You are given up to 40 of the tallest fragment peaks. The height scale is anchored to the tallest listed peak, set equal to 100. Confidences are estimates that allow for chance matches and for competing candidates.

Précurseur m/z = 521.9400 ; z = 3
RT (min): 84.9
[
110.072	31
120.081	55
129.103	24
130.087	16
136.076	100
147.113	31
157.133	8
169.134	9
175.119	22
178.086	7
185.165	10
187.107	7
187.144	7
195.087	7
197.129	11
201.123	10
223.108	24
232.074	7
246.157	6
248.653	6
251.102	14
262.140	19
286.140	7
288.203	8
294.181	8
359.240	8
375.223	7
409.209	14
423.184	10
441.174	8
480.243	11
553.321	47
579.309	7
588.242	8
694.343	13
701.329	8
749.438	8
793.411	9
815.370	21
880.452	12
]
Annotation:
- 110.072: Imm-H
- 120.081: Imm-F
- 175.119: y1
- 246.157: y2
- 248.653: y4++
- 359.240: y3
- 375.223: y7++
- 441.174: b4
- 553.321: y5
- 588.242: b5
- 701.329: b6
- 749.438: y7
- 815.370: b7
Rank 1: DSTHFLNPVGHLAR, probability 0.99
Modified residues: none; Elemental formula: C69H106N22O20; Monoisotopic mass: 1562.7954 Da; Error: +1.8 ppm; Backbone bonds with an ion: 9 of 13; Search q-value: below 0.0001; Taxon: Caenorhabditis elegans; Measured neutral mass: 1562.798 Da; Residues whose order the peaks leave open: D1-H4, P8-V9
Likely co-fragmented peptide: YSVDVAFDK, 2+, precursor 522.26. Ions: y1 147.113, b2 251.102, y2 262.140, y3 409.209, y4 480.243, y6 694.343, y7 793.411

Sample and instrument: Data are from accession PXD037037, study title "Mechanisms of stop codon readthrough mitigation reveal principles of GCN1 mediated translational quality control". Species in the dataset: Caenorhabditis elegans and Homo sapiens. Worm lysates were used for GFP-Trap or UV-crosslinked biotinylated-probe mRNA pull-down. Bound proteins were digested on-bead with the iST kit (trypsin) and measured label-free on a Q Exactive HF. The proteins were cleaved with trypsin. Mass spectrometer: Q Exactive HF. Fragmentation method: HCD.